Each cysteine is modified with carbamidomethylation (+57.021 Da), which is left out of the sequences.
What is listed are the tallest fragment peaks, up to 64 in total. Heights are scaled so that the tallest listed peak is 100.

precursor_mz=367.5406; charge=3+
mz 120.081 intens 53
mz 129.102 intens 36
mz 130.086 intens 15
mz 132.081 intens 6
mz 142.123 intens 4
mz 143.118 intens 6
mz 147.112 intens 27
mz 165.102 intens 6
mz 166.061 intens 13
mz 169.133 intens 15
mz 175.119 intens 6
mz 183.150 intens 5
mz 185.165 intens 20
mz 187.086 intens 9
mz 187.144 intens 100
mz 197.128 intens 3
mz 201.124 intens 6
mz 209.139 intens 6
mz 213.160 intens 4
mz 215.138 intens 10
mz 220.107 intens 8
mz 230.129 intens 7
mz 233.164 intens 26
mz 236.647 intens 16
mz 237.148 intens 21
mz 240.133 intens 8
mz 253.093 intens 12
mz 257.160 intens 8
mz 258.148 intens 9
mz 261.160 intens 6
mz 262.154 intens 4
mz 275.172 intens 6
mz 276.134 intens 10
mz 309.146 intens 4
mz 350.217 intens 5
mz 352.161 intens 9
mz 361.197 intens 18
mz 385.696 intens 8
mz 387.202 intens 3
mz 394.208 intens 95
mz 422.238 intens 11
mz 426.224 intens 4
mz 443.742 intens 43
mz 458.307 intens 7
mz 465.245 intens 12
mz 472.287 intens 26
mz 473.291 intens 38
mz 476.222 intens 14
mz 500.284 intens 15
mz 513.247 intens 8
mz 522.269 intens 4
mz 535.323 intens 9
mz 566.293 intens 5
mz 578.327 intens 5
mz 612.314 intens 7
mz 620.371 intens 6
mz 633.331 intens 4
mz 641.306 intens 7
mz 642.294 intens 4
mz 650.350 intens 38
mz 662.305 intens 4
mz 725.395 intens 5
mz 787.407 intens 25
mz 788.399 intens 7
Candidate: TLVHDLFQK (confident)
Modifications: none; Formula: C51H81N13O14; Calculated mass: 1099.6026 Da; Explained intensity: 66%; Cleavages seen: 8 of 8; From protein: Structural maintenance of chromosomes protein (Smc4, A0A8C2MZE3); Location: 572-580; Organism: Cricetulus griseus; Measured neutral mass: 1099.600 Da; Order not shown by the fragments: none
Annotation:
147.112 → y1+
275.172 → y2+
422.238 → y3+
535.323 → y4+
650.350 → y5+
787.407 → y6+
394.208 → y6++
443.742 → y7++
500.284 → y8++
215.138 → b2+
566.293 → b5+
129.102 → y1-H2O+
130.086 → y1-NH3+
257.160 → y2-H2O+
385.696 → y6-NH3++
197.128 → b2-H2O+
187.144 → a2+
185.165 → int. LV-CO
213.160 → int. LV
233.164 → int. LF-CO
253.093 → int. HD
261.160 → int. LF
276.134 → int. FQ
350.217 → int. LVH
352.161 → int. VHD
465.245 → int. LVHD
513.247 → int. HDLF
120.081 → immonium F

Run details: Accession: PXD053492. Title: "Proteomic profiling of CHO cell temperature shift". Sample: Cricetulus griseus. Sample details: strain: CHO-K1 (monoclonal antibody producing); material: cells; medium: SFM-II; treatment: 37 °C (no shift). Protein cleavage by trypsin. Recorded with HCD fragmentation (instrument: Orbitrap Eclipse).